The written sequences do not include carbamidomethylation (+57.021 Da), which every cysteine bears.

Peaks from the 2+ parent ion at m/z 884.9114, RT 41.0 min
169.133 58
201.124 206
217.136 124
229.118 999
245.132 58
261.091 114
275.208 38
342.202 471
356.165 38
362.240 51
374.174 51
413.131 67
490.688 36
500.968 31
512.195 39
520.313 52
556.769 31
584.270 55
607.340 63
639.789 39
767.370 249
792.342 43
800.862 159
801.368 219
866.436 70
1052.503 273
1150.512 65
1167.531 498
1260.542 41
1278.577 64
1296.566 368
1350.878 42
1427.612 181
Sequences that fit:
1) VELMEN[Deamidated]GEVCSSASKK: near certain
Formula: C71H121N19O29S2
Calculated monoisotopic mass: 1767.8019 Da
Precursor error: +3.6 ppm
Share of listed intensity explained: 83%
Backbone bonds with an ion: 11 of 15
Labelled peaks: 229.118: b2, 1167.531: y11, 342.202: b3, 1296.566: y12, 1052.503: y10, 767.370: y7, 201.124: a2, 1427.612: y13, 217.136: internal-LM-CO, 261.091: internal-ME, 866.436: y8, 1150.512: y11-NH3, 607.340: y6, 245.132: internal-LM, 584.270: y11(2+), 520.313: y5, 374.174: internal-ELM, 362.240: y3, 639.789: y12-H2O(2+), 356.165: internal-ELM-H2O, 275.208: y2

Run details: The sample was taken from Salmo salar. Plasma diluted to 40 µg protein, in-solution trypsin digestion, ZipTip C18 cleanup; nanoLC on 50 cm Acclaim PepMap C18 coupled to Q Exactive, DDA top-10 HCD, label-free MS1 quantification with MaxQuant. Experimental condition: material: blood plasma. The enzyme used for digestion was trypsin. Instrument of acquisition: Q Exactive.